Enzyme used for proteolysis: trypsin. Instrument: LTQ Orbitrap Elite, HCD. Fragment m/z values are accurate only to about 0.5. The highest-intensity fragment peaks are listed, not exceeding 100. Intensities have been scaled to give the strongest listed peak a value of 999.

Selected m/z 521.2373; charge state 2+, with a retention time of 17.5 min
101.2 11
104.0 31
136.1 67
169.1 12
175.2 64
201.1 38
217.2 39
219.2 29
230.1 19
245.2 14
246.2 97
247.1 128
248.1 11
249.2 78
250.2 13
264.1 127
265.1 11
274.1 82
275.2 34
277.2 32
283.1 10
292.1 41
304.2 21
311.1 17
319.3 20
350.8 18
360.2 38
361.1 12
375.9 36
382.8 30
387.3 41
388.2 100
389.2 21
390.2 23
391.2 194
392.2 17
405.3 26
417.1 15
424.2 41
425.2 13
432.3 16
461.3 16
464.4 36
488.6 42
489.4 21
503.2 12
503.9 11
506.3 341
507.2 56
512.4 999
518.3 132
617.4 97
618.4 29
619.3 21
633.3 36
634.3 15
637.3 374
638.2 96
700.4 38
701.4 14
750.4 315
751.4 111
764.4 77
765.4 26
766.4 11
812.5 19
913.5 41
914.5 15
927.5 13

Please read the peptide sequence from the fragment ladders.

The neutral mass is 1040.460 Da for the 2+ precursor at m/z 521.2373.

In the y series, reading runs from the C-terminus and begins at water plus a proton (19.018):
y1 175.2: +156.2 = R
y2 304.2: +129.0 = E
y3 391.2: +87.0 = S
y4 506.3: +115.1 = D
y5 637.3: +131.0 = M
y6 750.4: +113.1 = L/I
y7 913.5: +163.1 = Y
From: last y ion; to: whole peptide (MH+); difference: 128.0 = K/Q

b ladder from the N-terminus, baseline proton = 1.007:
b2 292.1: +291.1 = possibly K/Q + Y (order not shown)
b3 405.3: +113.2 = L/I

The peptide matched here is QYLMDSER; its mass is calculated as 1040.460 Da. These steps cannot tell L from I or K from Q.

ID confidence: 0.99
Fragment matches:
mz,ion
175.2,y1
304.2,y2
391.2,y3
506.3,y4
637.3,y5
319.3,y5++
750.4,y6
375.9,y6++
913.5,y7
292.1,b2
405.3,b3
274.1,b2-H2O
387.3,b3-H2O
388.2,b3-NH3
518.3,b4-H2O
633.3,b5-H2O
264.1,a2
512.4,p-H2O++
104.0,immonium M
136.1,immonium Y
389.2,b3-NH3 isotope
392.2,y3 isotope
507.2,y4 isotope
638.2,y5 isotope
751.4,y6 isotope
914.5,y7 isotope